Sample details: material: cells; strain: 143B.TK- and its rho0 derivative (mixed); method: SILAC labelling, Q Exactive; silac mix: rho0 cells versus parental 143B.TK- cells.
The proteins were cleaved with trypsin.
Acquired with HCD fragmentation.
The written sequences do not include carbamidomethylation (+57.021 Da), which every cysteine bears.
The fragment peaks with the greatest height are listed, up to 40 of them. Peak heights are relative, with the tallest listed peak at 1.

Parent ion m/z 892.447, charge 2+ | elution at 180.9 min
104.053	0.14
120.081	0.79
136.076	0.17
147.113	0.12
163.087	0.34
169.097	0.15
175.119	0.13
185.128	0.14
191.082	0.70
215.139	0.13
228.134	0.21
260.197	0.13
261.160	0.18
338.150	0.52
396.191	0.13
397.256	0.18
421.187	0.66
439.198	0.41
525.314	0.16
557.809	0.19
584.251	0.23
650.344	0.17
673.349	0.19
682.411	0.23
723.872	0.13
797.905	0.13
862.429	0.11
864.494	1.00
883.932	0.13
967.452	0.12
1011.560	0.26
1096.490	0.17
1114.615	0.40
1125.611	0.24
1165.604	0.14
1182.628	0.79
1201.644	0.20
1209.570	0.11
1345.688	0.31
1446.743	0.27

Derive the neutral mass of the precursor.
The value is 1782.879 Da, the product of (m/z − 1.00728) and 2.

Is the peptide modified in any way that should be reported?
Yes, it bears carbamylation on the N-terminus.

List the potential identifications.
(carb)-FFTYGNFPLEQHLK
Match probability: 99%

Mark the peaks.
120.081 immonium F, 136.076 immonium Y, 147.113 y1, 163.087 a1, 191.082 b1, 260.197 y2, 338.150 b2, 397.256 y3, 421.187 b3-H2O, 439.198 b3, 525.314 y4, 584.251 b4-H2O, 673.349 y11++, 723.872 y12++, 864.494 y7, 883.932 parent-NH3++, 1011.560 y8, 1125.611 y9, 1165.604 y10-NH3, 1182.628 y10, 1345.688 y11, 1446.743 y12

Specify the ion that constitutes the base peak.
The annotation at m/z 864.494 is y7, which stands for the last 7 residues (PLEQHLK), charge 1+.